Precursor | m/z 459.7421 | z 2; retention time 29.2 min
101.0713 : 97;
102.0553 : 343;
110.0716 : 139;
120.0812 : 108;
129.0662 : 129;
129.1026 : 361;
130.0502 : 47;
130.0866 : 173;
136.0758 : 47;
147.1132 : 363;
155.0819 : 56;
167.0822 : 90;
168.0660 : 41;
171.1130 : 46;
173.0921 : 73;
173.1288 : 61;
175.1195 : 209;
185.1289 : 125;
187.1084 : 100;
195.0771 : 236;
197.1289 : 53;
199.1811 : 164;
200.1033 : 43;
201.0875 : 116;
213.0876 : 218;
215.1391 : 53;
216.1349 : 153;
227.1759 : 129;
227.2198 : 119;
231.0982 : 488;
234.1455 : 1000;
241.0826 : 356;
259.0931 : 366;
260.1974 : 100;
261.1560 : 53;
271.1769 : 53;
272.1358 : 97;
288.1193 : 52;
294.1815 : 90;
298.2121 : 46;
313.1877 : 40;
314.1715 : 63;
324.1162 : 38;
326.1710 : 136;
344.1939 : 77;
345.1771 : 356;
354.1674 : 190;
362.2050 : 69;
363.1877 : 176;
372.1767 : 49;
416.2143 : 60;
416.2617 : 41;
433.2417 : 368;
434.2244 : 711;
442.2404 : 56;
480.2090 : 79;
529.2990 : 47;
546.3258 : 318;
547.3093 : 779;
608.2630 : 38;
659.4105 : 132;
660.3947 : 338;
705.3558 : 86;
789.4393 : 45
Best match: EEILAQ(deam)SK (85%)
Chemical formula: C39H67N9O16
Theoretical neutral mass: 917.4706 Da
Precursor mass error: -1.0 ppm
Explained intensity: 65%
Bond coverage: 7 of 7
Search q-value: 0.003
Source protein: Myosin-9 isoform X1 (myh9b, A0AC58J082)
Neutral mass: 917.470 Da
Residues whose order the peaks leave open: none
Fragment annotation:
101.0713 : 97 <n/a>;
102.0553 : 343 <a1>;
110.0716 : 139 <n/a>;
120.0812 : 108 <n/a>;
129.0662 : 129 <n/a>;
129.1026 : 361 <y1-18>;
130.0502 : 47 <n/a>;
130.0866 : 173 <y1-17>;
136.0758 : 47 <n/a>;
147.1132 : 363 <y1>;
155.0819 : 56 <n/a>;
167.0822 : 90 <n/a>;
168.0660 : 41 <n/a>;
171.1130 : 46 <n/a>;
173.0921 : 73 <int. AQ(deam)-28>;
173.1288 : 61 <n/a>;
175.1195 : 209 <n/a>;
185.1289 : 125 <int. LA>;
187.1084 : 100 <n/a>;
195.0771 : 236 <n/a>;
197.1289 : 53 <n/a>;
199.1811 : 164 <int. IL-28>;
200.1033 : 43 <n/a>;
201.0875 : 116 <int. AQ(deam)>;
213.0876 : 218 <n/a>;
215.1391 : 53 <n/a>;
216.1349 : 153 <y2-18>;
227.1759 : 129 <int. IL>;
227.2198 : 119 <n/a>;
231.0982 : 488 <a2>;
234.1455 : 1000 <y2>;
241.0826 : 356 <b2-18>;
259.0931 : 366 <b2>;
260.1974 : 100 <n/a>;
261.1560 : 53 <n/a>;
271.1769 : 53 <n/a>;
272.1358 : 97 <n/a>;
288.1193 : 52 <int. AQ(deam)S>;
294.1815 : 90 <n/a>;
298.2121 : 46 <int. ILA>;
313.1877 : 40 <n/a>;
314.1715 : 63 <int. LAQ(deam)>;
324.1162 : 38 <n/a>;
326.1710 : 136 <n/a>;
344.1939 : 77 <n/a>;
345.1771 : 356 <y3-18>;
354.1674 : 190 <b3-18>;
362.2050 : 69 <n/a>;
363.1877 : 176 <y3>;
372.1767 : 49 <b3>;
416.2143 : 60 <y4-18>;
416.2617 : 41 <n/a>;
433.2417 : 368 <n/a>;
434.2244 : 711 <y4>;
442.2404 : 56 <n/a>;
480.2090 : 79 <n/a>;
529.2990 : 47 <y5-18>;
546.3258 : 318 <n/a>;
547.3093 : 779 <y5>;
608.2630 : 38 <n/a>;
659.4105 : 132 <n/a>;
660.3947 : 338 <y6>;
705.3558 : 86 <n/a>;
789.4393 : 45 <y7>

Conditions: Origin (species): Danio rerio. The protein sample was treated with trypsin for digestion. Peptides were fragmented with HCD.